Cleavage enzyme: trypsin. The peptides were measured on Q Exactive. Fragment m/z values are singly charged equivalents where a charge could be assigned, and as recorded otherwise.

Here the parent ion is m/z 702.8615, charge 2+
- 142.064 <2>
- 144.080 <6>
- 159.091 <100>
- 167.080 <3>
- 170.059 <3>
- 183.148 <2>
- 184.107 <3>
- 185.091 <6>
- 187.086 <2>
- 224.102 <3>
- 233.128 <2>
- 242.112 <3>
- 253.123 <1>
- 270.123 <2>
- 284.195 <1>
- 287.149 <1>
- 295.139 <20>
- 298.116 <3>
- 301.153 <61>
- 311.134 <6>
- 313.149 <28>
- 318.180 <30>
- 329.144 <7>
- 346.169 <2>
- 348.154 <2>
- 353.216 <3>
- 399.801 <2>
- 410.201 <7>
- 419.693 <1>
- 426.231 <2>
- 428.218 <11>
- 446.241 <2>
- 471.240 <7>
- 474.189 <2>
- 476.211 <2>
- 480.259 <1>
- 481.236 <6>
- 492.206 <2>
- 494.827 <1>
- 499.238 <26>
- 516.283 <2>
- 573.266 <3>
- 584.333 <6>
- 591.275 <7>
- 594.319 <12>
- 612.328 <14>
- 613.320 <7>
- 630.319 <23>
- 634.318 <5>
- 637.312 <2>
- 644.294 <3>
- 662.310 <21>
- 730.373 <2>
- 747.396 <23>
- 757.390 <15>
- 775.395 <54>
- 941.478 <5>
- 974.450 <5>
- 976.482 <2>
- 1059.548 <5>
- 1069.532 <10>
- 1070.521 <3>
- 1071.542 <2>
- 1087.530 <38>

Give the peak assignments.
318.18: y2
446.24: y3
630.32: y5
348.15: b3
492.21: b5
591.28: b6
662.31: b7
775.40: b8
1087.53: b11
573.27: b6-H2O
644.29: b7-H2O
757.39: b8-H2O
1069.53: b11-H2O
233.13: a2
634.32: a7
747.40: a8
1059.55: a11
167.08: internal-PS-H2O
185.09: internal-PS
224.10: internal-PSG-H2O
242.11: internal-PSG
284.20: internal-VAL
295.14: internal-PSQ-H2O
313.15: internal-PSQ
329.14: internal-PSGS
426.23: internal-LPSQ
159.09: W immonium

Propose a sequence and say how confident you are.
YPSGSVALPSQWL
ID confidence: high, 99%

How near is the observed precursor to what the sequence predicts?
The computed m/z is 702.8615; the error is therefore 0.0 ppm.

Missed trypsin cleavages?
It has none.